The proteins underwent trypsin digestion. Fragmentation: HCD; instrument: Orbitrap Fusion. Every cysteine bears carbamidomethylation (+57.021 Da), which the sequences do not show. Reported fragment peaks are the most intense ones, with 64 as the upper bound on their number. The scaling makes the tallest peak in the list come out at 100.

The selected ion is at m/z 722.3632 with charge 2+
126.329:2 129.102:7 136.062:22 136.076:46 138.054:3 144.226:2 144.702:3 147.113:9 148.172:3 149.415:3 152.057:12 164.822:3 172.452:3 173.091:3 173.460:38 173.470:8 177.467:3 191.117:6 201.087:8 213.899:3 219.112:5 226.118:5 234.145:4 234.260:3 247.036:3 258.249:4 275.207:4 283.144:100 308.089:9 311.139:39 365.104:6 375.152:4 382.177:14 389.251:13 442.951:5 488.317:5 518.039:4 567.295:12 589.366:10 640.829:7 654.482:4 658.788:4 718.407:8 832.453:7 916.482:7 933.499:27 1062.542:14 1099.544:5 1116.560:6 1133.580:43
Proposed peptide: YFAETNETVNKK
Match confidence: 0.90
Monoisotopic mass: 1442.7042 Da
Explained intensity: 70%
Backbone bonds with an ion: 11 of 11
Cleavage: one end was not made by the enzyme
Order taken from the database: none
What each peak is: 147.113 = y1 +K; 275.207 = y2 +K; 389.251 = y3 +N; 488.317 = y4 +V; 589.366 = y5 +T; 718.407 = y6 +E; 832.453 = y7 +N; 933.499 = y8 +T; 1062.542 = y9 +E; 1133.580 = y10 +A; 567.295 = y10^2; 640.829 = y11^2 +F; 311.139 = b2 +YF; 382.177 = b3 +A; 129.102 = y1-H2O; 916.482 = y8-NH3; 1116.560 = y10-NH3; 283.144 = a2; 173.091 = int. AE-CO; 191.117 = int. FA-CO; 201.087 = int. AE; 219.112 = int. FA; 136.076 = imm Y